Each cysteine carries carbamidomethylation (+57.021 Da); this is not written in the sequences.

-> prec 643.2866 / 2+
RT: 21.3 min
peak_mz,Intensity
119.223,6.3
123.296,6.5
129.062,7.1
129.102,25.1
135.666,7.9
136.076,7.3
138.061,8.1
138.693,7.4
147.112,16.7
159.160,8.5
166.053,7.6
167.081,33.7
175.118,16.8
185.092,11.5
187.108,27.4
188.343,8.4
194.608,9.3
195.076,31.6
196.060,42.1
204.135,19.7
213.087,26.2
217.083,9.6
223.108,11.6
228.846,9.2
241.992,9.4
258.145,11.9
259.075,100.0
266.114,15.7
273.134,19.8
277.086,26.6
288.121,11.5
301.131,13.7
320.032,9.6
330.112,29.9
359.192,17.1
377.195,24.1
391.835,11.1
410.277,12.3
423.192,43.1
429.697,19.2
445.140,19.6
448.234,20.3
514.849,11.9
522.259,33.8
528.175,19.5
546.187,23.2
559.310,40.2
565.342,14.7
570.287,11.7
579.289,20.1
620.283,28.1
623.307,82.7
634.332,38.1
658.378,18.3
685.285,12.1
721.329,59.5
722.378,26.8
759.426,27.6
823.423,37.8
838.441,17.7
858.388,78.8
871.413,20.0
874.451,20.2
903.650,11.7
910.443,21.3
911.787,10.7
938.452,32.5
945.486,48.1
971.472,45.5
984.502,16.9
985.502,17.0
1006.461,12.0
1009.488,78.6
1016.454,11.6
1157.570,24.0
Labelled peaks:
147.11	y1 +K
423.19	y3 +M(ox)E
522.26	y4 +V
623.31	y5 +T
722.38	y6 +V
823.42	y7 +T
938.45	y8 +D
1009.49	y9 +A
277.09	b2 +EM(ox)
129.10	y1-18
258.15	y2-18
359.19	y3-64
559.31	y5-64
658.38	y6-64
759.43	y7-64
874.45	y8-64
945.49	y9-64
213.09	b2-64
259.08	b2-18
330.11	b3-18
445.14	b4-18
546.19	b5-18
288.12	internal ADT
Match: EM(ox)ADTVTVM(ox)EK [0.99]
PTMs: oxidation on M2 and oxidation on M9
Formula: C51H88N12O22S2
Explained intensity: 46%
Source protein: Amidophosphoribosyltransferase (Fjoh_1130, A5FKV7)
Location: 176-186

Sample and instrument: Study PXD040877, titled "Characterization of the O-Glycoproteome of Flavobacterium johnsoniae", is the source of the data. Sample species: Flavobacterium johnsoniae UW101. Experimental condition: strain: UW101; extract: SDS-PAGE gel bands, trypsin digest. Digestion protease: trypsin. Note that the instrument was Orbitrap Fusion Lumos.